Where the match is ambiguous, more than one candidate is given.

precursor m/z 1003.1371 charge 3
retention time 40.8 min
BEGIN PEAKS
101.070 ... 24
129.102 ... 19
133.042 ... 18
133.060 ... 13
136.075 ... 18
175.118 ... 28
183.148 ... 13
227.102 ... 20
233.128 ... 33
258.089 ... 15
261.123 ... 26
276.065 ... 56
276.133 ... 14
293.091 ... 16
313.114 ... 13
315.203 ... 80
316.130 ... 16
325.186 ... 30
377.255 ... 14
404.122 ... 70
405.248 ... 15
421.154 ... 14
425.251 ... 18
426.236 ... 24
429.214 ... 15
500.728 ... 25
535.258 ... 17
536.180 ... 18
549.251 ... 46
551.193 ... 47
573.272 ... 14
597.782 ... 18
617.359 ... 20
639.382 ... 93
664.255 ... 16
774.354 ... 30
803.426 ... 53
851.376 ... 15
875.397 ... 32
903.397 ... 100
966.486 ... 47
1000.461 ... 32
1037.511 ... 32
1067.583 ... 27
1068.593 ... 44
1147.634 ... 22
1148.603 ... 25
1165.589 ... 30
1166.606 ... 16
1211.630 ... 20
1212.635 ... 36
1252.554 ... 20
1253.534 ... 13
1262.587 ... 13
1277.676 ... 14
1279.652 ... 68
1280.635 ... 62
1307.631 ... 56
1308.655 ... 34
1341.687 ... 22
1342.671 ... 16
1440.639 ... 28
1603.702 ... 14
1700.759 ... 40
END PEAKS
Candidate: ASC[Carbamidomethyl]RLGEEPPPLPYC[Carbamidomethyl]DQAYGEELSIR (99%)
Modifications: carbamidomethylation on C3 and carbamidomethylation on C15 | Chemical formula: C129H199N35O44S2 | Error: +1.4 ppm | Share of listed intensity explained: 43% | Bonds covered: 14 of 25 | Precursor neutral mass: 3006.389 Da | Order taken from the database: A1-E7, C15-D16, G20-E21, E22-I25
Fragment matches: 101.070 [imm. Q], 133.042 [imm. C(cam)], 136.075 [imm. Y], 175.118 [y1], 404.122 [int. C[Carbamidomethyl]DQ], 405.248 [int. PPPL], 421.154 [int. PYC[Carbamidomethyl]], 500.728 [b9++], 536.180 [int. PYC[Carbamidomethyl]D], 549.251 [b10++], 597.782 [b11++], 617.359 [y5], 774.354 [b7], 803.426 [y7], 875.397 [a8], 903.397 [b8], 966.486 [y8], 1000.461 [b9], 1037.511 [y9], 1165.589 [y10], 1262.587 [y11-H2O], 1307.631 [b12], 1440.639 [y12], 1603.702 [y13], 1700.759 [y14]

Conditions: Recorded for this sample: run type: standard. Fragmentation was carried out by HCD. These are synthetic peptides, not a digest.